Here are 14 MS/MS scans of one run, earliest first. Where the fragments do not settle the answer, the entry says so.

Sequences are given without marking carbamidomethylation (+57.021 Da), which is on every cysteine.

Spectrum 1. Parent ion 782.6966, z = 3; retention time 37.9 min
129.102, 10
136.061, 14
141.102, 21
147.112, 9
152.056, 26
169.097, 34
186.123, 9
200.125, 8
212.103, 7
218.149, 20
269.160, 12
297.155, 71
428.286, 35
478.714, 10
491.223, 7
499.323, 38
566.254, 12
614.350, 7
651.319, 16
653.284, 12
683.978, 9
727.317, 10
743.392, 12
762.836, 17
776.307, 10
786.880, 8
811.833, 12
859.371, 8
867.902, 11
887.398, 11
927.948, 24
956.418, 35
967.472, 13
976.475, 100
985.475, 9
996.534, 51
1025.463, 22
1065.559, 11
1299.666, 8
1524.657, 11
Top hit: PAQPPNAGESPHS(+79.97)PGVEDAPIAK, probability 0.90; or PAQPPNAGES(+79.97)PHSPGVEDAPIAK, probability 0.10
PTMs: phosphorylation on S13
Formula: C98H153N28O37P
Theoretical neutral mass: 2345.0689 Da
Backbone bonds with an ion: 9 of 22
From protein: LIM domain and actin-binding protein 1 (Lima1, Q9ERG0)
Ion assignments (first sequence): y1-H2O (129.10), a2 (141.10), y1 (147.11), b2 (169.10), int(PN) (212.10), y2 (218.15), a3 (269.16), b3 (297.16), y4 (428.29), y5 (499.32), int(PPNAGE) (566.25), y6 (614.35), y20 3+ (683.98), y7 (743.39), y16-H3PO4 2+ (786.88), y19-H3PO4 2+ (927.95), y20-H3PO4 2+ (976.48), y10 (996.53), y20 2+ (1025.46), y11-H3PO4 (1065.56), y13-H3PO4 (1299.67)

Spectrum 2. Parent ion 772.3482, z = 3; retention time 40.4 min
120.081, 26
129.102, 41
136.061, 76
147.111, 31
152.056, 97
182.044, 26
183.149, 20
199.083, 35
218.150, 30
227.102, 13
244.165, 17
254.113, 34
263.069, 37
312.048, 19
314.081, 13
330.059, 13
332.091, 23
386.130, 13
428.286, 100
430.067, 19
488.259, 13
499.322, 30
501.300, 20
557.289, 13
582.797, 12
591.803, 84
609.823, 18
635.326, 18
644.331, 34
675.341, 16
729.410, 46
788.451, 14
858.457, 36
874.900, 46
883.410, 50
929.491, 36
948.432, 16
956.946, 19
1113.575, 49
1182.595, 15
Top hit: EEVTSVKDM(+15.99)S(+79.97)PSAETEAPLAK, probability 0.60; or EEVT(+79.97)SVKDM(+15.99)SPSAETEAPLAK, probability 0.15; or EEVTS(+79.97)VKDM(+15.99)SPSAETEAPLAK, probability 0.15
From protein: Microtubule-associated protein 4 (Map4, P27546)
Ion assignments (first sequence): y1-H2O (129.10), y1 (147.11), y2 (218.15), y4 (428.29), int(DM(+15.99)S(+79.97)) (430.07), y5 (499.32), y11 2+ (557.29), y12-H3PO4 2+ (591.80), y7 (729.41), y8 (858.46), y9 (929.49), y11 (1113.58), y12-H3PO4 (1182.60)

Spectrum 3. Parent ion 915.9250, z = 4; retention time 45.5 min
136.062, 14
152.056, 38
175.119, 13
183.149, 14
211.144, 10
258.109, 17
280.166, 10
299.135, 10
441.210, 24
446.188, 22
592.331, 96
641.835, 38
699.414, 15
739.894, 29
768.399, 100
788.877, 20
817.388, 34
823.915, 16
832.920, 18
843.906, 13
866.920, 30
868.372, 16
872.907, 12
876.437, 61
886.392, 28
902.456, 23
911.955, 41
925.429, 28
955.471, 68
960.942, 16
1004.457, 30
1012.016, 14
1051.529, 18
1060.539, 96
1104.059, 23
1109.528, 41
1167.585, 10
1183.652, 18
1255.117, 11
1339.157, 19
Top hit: STQEPSQQPASSGASPLSASEGPES(+79.97)PGSSRPSVAGLR, probability 0.90
PTMs: phosphorylation on S25
Formula: C146H239N46O62P
Theoretical neutral mass: 3659.6701 Da
Backbone bonds with an ion: 11 of 36
From protein: PDZ and LIM domain protein 5 (Pdlim5, Q8CI51)
Cleavage: one end was not made by the enzyme
Ion assignments: y1 (175.12), int(PL-CO) (183.15), int(PL) (211.14), int(QE) (258.11), b3-H2O (299.14), int(PSQQ) (441.21), b4 (446.19), y12 2+ (592.33), y7 (699.41), y15-H3PO4 2+ (739.89), y16-H3PO4 2+ (768.40), y15 2+ (788.88), y16 2+ (817.39), y17-H3PO4 2+ (832.92), b8-H2O (868.37), y17-H2O 2+ (872.91), y18-H3PO4 2+ (876.44), b8 (886.39), y19-H3PO4 2+ (911.96), y18 2+ (925.43), y20-H3PO4 2+ (955.47), y19 2+ (960.94), y20 2+ (1004.46), y21-H3PO4 2+ (1012.02), y22-H3PO4 2+ (1060.54), y23-H3PO4 2+ (1104.06), y22 2+ (1109.53), y12 (1183.65), y27-H3PO4 2+ (1255.12), y29-H3PO4 2+ (1339.16)

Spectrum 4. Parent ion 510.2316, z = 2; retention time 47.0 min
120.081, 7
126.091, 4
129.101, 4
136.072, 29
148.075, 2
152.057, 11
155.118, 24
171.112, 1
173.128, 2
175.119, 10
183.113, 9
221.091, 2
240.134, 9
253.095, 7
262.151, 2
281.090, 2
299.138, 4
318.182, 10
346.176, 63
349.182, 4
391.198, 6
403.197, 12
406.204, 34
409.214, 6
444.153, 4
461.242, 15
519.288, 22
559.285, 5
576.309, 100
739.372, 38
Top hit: S(+79.97)LYGLGSSR, probability 0.99
PTMs: phosphorylation on S1
Formula: C40H67N12O17P
Theoretical neutral mass: 1018.4485 Da
Backbone bonds with an ion: 7 of 8
From protein: Keratin, type II cytoskeletal 7 (Krt7, Q9DCV7)
Ion assignments: int(GL) (171.11), y1 (175.12), b2-H3PO4 (183.11), int(YG) (221.09), a2 (253.10), y2 (262.15), b2 (281.09), b3-H3PO4 (346.18), y3 (349.18), int(YGLG) (391.20), b4-H3PO4 (403.20), y4 (406.20), b3 (444.15), p-H3PO4 2+ (461.24), y5 (519.29), y6-NH3 (559.29), y6 (576.31), y7 (739.37)

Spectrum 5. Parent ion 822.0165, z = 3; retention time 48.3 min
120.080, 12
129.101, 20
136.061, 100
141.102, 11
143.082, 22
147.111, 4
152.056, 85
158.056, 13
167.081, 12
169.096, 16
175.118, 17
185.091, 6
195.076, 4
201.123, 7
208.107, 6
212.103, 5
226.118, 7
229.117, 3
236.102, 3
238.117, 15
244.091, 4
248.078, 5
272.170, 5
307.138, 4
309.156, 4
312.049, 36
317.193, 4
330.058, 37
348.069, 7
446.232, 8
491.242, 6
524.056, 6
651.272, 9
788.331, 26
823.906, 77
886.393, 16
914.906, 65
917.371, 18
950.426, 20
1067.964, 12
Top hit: AAASS(+79.97)PAGGGGEAQELLEHCGVCR, probability 0.55; or AAAS(+79.97)SPAGGGGEAQELLEHCGVCR, probability 0.30
From protein: Transcription intermediary factor 1-beta (Trim28, Q62318)
Ion assignments (first sequence): b2 (143.08), y1 (175.12), int(PAG) (226.12), int(GGE) (244.09), y4 (491.24), y5 (651.27), y6 (788.33), y16 2+ (886.39), y17 2+ (914.91), y7 (917.37), y18 2+ (950.43)

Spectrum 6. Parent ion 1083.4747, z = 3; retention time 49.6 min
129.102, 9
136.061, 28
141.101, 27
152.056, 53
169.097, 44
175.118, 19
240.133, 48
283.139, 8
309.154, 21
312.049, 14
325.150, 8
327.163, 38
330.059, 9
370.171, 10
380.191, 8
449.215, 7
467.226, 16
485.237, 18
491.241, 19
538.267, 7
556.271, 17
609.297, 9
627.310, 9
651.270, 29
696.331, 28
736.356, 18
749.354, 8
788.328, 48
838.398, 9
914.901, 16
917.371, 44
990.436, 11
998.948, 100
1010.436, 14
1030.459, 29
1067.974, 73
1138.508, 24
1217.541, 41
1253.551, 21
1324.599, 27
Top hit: PAASSAAAASAAASS(+79.97)PAGGGGEAQELLEHCGVCR, probability 0.40; or PAASSAAAAS(+79.97)AAASSPAGGGGEAQELLEHCGVCR, probability 0.30; or PAASSAAAASAAAS(+79.97)SPAGGGGEAQELLEHCGVCR, probability 0.15
From protein: Transcription intermediary factor 1-beta (Trim28, Q62318)
Ion assignments (first sequence): a2 (141.10), b2 (169.10), y1 (175.12), b3 (240.13), int(PAGG) (283.14), b4-H2O (309.15), b4 (327.16), int(LEH) (380.19), b6-H2O (467.23), b6 (485.24), y4 (491.24), b7-H2O (538.27), b7 (556.27), b8-H2O (609.30), b8 (627.31), y5 (651.27), y6 (788.33), b11-H2O (838.40), y17 2+ (914.90), y7 (917.37), y19-NH3 2+ (990.44), y19 2+ (998.95), y8 (1030.46)

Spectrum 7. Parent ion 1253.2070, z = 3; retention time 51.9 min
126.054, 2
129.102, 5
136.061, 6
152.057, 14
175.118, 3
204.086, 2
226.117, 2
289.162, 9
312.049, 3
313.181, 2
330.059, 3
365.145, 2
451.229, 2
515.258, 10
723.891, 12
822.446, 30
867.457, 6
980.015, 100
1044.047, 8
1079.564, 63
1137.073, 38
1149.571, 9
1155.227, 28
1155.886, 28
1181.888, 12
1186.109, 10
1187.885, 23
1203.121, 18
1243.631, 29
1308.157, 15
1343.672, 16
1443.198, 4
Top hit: KS(+79.97)PS(+79.97)S(+79.97)ESEAENVDAQPQSTVRPEEIPPIPENR, probability 0.30; or KS(+79.97)PSS(+79.97)ES(+79.97)EAENVDAQPQSTVRPEEIPPIPENR, probability 0.25; or KS(+79.97)PS(+79.97)SES(+79.97)EAENVDAQPQSTVRPEEIPPIPENR, probability 0.20; or KSPS(+79.97)S(+79.97)ES(+79.97)EAENVDAQPQSTVRPEEIPPIPENR, probability 0.10
From protein: Peptidyl-prolyl cis-trans isomerase G (Ppig, A2AR02)
Ion assignments (first sequence): y1 (175.12), int(QP) (226.12), y2 (289.16), y4 (515.26), y12 2+ (723.89), y7 (822.45), y15 2+ (867.46), y17 2+ (980.02), y18 2+ (1044.05), y19 2+ (1079.56), y20 2+ (1137.07), y22 2+ (1243.63), y23 2+ (1308.16), y24 2+ (1343.67), y26-NH3 2+ (1443.20)

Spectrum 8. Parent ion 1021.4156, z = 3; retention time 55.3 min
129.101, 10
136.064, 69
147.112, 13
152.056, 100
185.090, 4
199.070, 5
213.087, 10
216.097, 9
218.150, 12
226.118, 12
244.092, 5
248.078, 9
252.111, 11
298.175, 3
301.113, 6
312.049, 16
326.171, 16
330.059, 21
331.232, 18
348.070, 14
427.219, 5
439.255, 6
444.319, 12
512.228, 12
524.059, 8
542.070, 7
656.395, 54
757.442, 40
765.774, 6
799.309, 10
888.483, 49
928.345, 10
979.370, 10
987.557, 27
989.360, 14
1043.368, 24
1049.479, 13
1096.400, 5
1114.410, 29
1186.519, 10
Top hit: HNM(+15.99)IGDDEDAYSDS(+79.97)EGNEVMTPDILAK, probability 0.55; or HNM(+15.99)IGDDEDAYS(+79.97)DSEGNEVMTPDILAK, probability 0.45
Ion assignments (first sequence): y1-H2O (129.10), y1 (147.11), int(PD-CO) (185.09), int(PD) (213.09), int(NE-CO) (216.10), y2 (218.15), int(NE) (244.09), b2 (252.11), int(EGN) (301.11), int(PDI) (326.17), y3 (331.23), int(TPDI) (427.22), int(PDIL) (439.26), y4 (444.32), b4 (512.23), y6 (656.40), y7 (757.44), b7 (799.31), y8 (888.48), b8 (928.35), b9-CH4SO (979.37), y9 (987.56), b18-H3PO4 2+ (989.36), b9 (1043.37), b10-H2O (1096.40), b10 (1114.41)

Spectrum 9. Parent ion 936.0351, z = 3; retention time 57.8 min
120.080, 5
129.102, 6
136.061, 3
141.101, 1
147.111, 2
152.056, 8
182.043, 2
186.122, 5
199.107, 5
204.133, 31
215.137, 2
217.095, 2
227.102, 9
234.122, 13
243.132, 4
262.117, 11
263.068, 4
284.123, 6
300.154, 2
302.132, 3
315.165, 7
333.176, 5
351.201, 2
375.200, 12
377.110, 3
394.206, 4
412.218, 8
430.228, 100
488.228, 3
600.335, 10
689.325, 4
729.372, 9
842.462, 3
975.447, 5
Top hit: NFLENADDS(+79.97)DEEENDM(+15.99)IEGIPEGK, probability 0.90
PTMs: phosphorylation on S9 and oxidation on M16
Formula: C111H169N28O53PS
Theoretical neutral mass: 2805.0848 Da
Backbone bonds with an ion: 10 of 23
From protein: Striatin-3 (Strn3, Q9ERG2)
Cleavage: one end was not made by the enzyme
Ion assignments: imm F (120.08), y1-H2O (129.10), y1 (147.11), y2-H2O (186.12), int(PE-CO) (199.11), y2 (204.13), int(LE-CO) (215.14), int(PE) (227.10), a2 (234.12), int(LE) (243.13), b2 (262.12), int(DM(+15.99)) (263.07), int(PEG) (284.12), int(IEG) (300.15), y3-H2O (315.17), y3 (333.18), b3 (375.20), int(NDM(+15.99)) (377.11), y4-H2O (412.22), y4 (430.23), y6 (600.34), b6 (689.33), y7 (729.37), y8 (842.46)

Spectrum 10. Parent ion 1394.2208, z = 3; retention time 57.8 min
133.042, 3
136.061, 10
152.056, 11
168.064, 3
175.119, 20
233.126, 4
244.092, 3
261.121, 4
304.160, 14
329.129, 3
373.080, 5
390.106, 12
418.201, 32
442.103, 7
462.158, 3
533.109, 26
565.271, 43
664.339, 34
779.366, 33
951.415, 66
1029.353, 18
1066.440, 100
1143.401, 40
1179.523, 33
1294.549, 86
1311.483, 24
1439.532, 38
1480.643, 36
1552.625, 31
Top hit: CDN(-17.03)CPYVHNPAQIDTDNNGEGDACSVDIDGDDVFNER, probability 0.65
Ion assignments: a1 (133.04), y1 (175.12), int(PY-CO) (233.13), int(NE) (244.09), int(PY) (261.12), y2 (304.16), b3 (373.08), y3 (418.20), b4 (533.11), y4 (565.27), y5 (664.34), y6 (779.37), y8 (951.42), b8 (1029.35), y9 (1066.44), b9 (1143.40), y10 (1179.52), y11 (1294.55), b11 (1311.48), b12 (1439.53), y13 (1480.64), b13 (1552.63)

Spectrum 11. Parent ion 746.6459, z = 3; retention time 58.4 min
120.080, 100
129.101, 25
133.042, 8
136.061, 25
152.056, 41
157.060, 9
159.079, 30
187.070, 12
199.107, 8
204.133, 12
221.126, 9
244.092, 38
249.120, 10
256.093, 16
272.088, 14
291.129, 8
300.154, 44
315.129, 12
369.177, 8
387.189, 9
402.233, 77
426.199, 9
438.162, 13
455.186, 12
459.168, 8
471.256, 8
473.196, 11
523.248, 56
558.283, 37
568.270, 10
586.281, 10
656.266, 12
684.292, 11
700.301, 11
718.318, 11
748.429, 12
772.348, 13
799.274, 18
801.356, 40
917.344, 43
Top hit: GTDQAIDALSSDFTCSS(+79.97)PTGK, probability 0.90; or GTDQAIDALSSDFTCS(+79.97)SPTGK, probability 0.05
PTMs: phosphorylation on S17
Formula: C88H141N24O40PS
Theoretical neutral mass: 2236.9195 Da
Backbone bonds with an ion: 8 of 20
From protein: Calpastatin (Cast, P51125)
Cleavage: one end was not made by the enzyme
Ion assignments (first sequence): imm F (120.08), y1-H2O (129.10), imm C(cam) (133.04), b2 (159.08), int(DA) (187.07), int(PT) (199.11), y2 (204.13), int(FT-CO) (221.13), int(DQ) (244.09), int(FT) (249.12), b3-H2O (256.09), int(AID) (300.15), int(DQA) (315.13), int(DALS) (387.19), y4 (402.23), b5-H2O (455.19), y8 2+ (459.17), y5-H3PO4 (471.26), b5 (473.20), y6-H3PO4 (558.28), b6-H2O (568.27), b6 (586.28), y6 (656.27), b7-NH3 (684.29), y7-H3PO4 (718.32), b8 (772.35), y7-NH3 (799.27), y8 (917.34)

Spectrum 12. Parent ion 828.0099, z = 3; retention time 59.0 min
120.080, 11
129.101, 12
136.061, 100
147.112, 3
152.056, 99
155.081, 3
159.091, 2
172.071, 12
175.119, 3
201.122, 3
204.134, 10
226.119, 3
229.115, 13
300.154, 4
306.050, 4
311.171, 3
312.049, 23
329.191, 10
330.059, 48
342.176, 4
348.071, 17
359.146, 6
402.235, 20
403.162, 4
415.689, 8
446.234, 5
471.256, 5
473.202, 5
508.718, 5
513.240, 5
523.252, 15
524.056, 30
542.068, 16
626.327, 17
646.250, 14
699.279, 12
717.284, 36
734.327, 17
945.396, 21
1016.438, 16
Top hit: PM(+15.99)GTDQAIDALSSDFTCSS(+79.97)PTGK, probability 0.80
Ion assignments: imm F (120.08), y1-H2O (129.10), y1 (147.11), y2 (204.13), int(AID) (300.15), y4 (402.24), b4 (403.16), y5-H3PO4 (471.26), b6 (646.25), b7-H2O (699.28), b7 (717.28), b9 (945.40), b10 (1016.44)

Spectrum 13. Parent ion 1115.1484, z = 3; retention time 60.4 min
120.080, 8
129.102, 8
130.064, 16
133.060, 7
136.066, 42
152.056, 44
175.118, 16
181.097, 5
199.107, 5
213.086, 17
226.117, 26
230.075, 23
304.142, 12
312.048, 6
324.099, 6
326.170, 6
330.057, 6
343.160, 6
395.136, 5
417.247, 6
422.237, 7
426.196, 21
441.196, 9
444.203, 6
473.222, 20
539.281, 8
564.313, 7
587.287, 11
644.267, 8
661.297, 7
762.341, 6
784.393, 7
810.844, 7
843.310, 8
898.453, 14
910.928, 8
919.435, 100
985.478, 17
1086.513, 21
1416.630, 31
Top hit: TGNPQYTYNNWS(+79.97)PPVQSNETSNGYFLER, probability 0.65; or TGNPQYTY(+79.97)NNWSPPVQSNETSNGYFLER, probability 0.20
From protein: Ubiquitin carboxyl-terminal hydrolase 9X (Usp9x, P70398)
Ion assignments (first sequence): imm F (120.08), y1 (175.12), int(PQ) (226.12), y3 (417.25), int(PPVQ) (422.24), y4 (564.31), b6-NH3 (644.27), b6 (661.30), b7 (762.34), y6 (784.39), y7 (898.45), y16-NH3 2+ (910.93), y16 2+ (919.44), y8 (985.48), y9 (1086.51), y12 (1416.63)

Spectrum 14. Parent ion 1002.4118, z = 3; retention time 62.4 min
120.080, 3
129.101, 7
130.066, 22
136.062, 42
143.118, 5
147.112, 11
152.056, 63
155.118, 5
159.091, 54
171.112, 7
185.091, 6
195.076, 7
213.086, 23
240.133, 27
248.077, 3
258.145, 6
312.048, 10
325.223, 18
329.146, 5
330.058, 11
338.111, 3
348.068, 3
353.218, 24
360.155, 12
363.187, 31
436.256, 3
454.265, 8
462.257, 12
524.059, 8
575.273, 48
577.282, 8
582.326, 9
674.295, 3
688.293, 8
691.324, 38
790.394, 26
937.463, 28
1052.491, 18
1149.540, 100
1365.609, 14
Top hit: AVS(+79.97)ITQDDGGADDWETDPDFVNDVSEK, probability 0.98
PTMs: phosphorylation on S3
Formula: C123H182N31O55P
Theoretical neutral mass: 3004.2135 Da
Backbone bonds with an ion: 12 of 26
From protein: Src substrate cortactin (Cttn, Q60598)
Cleavage: one end was not made by the enzyme
Ion assignments: imm F (120.08), y1-H2O (129.10), y2-NH3 2+ (130.07), a2 (143.12), y1 (147.11), imm W (159.09), b2 (171.11), int(DP-CO) (185.09), int(DP) (213.09), b3-H3PO4 (240.13), y2-H2O (258.15), int(VND) (329.15), b3 (338.11), b4-H3PO4 (353.22), int(PDF) (360.16), y3 (363.19), b5-H3PO4 (454.27), y4 (462.26), y10 2+ (575.27), y5 (577.28), b6-H3PO4 (582.33), y6-NH3 (674.30), int(PDFVND) (688.29), y6 (691.32), y7 (790.39), y8 (937.46), y9 (1052.49), y10 (1149.54), y12 (1365.61)

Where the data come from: Source organism: Mus musculus. Digestion protease: trypsin. The data come from Q Exactive.